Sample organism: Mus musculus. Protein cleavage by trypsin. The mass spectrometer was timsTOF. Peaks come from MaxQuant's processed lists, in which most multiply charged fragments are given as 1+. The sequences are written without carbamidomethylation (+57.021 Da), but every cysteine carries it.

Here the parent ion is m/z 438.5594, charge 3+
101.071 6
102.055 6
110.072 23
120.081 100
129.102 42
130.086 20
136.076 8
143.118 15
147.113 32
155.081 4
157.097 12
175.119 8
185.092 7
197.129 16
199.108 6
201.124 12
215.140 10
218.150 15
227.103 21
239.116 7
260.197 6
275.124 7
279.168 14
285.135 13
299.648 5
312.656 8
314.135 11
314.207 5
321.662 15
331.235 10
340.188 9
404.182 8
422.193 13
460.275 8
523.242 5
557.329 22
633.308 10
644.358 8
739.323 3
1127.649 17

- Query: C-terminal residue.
  Lysine, symbol K.

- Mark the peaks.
  y1 147.113; y2 218.150; y3 331.235; y4 460.275; y5 557.329; y5^2 279.168; y6 644.358; b2 285.135; b3 422.193; b4 523.242; y1-H2O 129.102; y1-NH3 130.086; y2-NH3 201.124; y3-NH3 314.207; b3-H2O 404.182; internal-SP-CO 157.097; internal-SP 185.092; internal-PE-CO 199.108; internal-PE 227.103; internal-HT 239.116; internal-HH 275.124; internal-SPE 314.135; internal-PEI 340.188; E immonium 102.055; H immonium 110.072; F immonium 120.081

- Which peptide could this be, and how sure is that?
    FHHTFSPEIAK (99%)

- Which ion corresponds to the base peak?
  The signal at m/z 120.081 corresponds to F immonium, namely the immonium ion of phenylalanine.